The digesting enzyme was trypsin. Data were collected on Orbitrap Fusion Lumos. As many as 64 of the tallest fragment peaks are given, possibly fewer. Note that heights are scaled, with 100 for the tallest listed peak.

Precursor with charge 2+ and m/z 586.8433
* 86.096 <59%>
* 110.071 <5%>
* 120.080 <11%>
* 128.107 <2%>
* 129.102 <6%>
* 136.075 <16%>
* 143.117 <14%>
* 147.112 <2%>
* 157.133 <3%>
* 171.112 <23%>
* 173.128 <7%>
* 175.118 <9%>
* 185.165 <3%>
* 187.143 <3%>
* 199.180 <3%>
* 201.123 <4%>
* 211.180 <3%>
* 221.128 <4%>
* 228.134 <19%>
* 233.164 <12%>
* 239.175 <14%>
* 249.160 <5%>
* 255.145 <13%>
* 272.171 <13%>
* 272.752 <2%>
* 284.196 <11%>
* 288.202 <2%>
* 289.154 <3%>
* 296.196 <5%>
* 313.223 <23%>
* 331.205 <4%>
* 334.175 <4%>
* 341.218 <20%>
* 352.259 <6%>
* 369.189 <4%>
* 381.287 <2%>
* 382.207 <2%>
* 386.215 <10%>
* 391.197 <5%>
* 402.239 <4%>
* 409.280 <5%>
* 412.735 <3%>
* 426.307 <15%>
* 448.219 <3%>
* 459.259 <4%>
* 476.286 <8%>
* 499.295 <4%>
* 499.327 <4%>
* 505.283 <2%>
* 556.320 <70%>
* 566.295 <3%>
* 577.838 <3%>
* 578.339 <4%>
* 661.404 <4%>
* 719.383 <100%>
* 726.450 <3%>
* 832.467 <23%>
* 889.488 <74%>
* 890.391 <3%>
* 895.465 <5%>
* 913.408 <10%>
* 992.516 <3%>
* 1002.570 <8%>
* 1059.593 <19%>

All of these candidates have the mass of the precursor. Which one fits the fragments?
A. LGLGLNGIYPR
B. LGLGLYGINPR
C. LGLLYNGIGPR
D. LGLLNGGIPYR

It's B: LGLGLYGINPR. Count the b and y ions that match: 10 for A, 13 for B, 8 for C and 6 for D.

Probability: 99%
Peak assignments: 86.10 = immonium L/I; 136.08 = immonium Y; 143.12 = a2; 171.11 = b2; 175.12 = y1; 228.13 = internal IN; 255.15 = y2-NH3; 272.17 = y2; 284.20 = b3; 313.22 = a4; 334.18 = internal GLY; 341.22 = b4; 369.19 = y3-NH3; 382.21 = internal GINP; 386.22 = y3; 391.20 = internal GLYG; 448.22 = internal YGIN; 499.30 = y4; 556.32 = y5; 577.84 = parent-H2O++; 578.34 = parent-H2O++ isotope; 719.38 = y6; 832.47 = y7; 889.49 = y8; 1002.57 = y9; 1059.59 = y10